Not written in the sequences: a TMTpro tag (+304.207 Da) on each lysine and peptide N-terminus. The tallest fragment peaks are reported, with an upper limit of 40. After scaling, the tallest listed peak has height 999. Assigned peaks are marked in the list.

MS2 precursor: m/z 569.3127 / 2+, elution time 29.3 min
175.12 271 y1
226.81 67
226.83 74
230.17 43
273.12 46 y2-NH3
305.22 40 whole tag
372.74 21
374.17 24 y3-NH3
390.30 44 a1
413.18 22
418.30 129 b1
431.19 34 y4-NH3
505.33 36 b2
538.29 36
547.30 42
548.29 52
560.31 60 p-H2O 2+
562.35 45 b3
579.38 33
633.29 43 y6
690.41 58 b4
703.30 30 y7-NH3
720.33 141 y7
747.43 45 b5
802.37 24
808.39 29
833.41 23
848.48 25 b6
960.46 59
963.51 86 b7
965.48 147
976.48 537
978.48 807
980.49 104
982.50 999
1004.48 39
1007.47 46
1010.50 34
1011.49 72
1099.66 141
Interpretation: ISGQGTDR, 99%
Modifications: only the fixed ones
Calculated monoisotopic mass: 1136.6110 Da
Precursor mass error: -0.2 ppm
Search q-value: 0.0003
Neutral mass: 1136.611 Da
Residues the ladder does not order: none

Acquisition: The proteins were cleaved with trypsin. Instrument for these spectra: Orbitrap Fusion Lumos.